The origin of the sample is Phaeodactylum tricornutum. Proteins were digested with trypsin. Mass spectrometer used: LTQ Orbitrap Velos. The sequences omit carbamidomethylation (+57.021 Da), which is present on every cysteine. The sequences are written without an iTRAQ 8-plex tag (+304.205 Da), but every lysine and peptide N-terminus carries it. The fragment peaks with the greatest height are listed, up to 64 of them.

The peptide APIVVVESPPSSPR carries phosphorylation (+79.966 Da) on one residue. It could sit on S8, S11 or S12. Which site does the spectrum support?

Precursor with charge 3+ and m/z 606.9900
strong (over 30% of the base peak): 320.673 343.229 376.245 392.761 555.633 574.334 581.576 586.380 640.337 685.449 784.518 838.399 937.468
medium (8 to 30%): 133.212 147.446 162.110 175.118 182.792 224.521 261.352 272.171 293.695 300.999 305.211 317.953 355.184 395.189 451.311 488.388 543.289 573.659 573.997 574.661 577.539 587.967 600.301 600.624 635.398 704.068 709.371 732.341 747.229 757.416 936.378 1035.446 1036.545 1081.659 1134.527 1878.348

Putting the modification on S8 matches y6^2 at 320.673, y5 at 543.289 and y6 at 640.337; putting it on S11 does not. The site that agrees with y6^2 at 320.673, y5 at 543.289 and y6 at 640.337 is S8 and not S12. Position of the modification: S8. Written out: APIVVVES[Phospho]PPSSPR.

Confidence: 0.99
Assigned peaks:
- 175.12: y1
- 272.17: y2
- 543.29: y5
- 640.34: y6
- 320.67: y6^2
- 936.38: y8
- 1035.45: y9
- 1134.53: y10
- 376.25: b1
- 586.38: b3
- 685.45: b4
- 784.52: b5
- 355.18: y7-H3PO4^2
- 838.40: y8-H3PO4
- 937.47: y9-H3PO4
- 1036.55: y10-H3PO4
- 1081.66: b8-H3PO4
- 574.33: parent-H3PO4^3
- 305.21: intact tag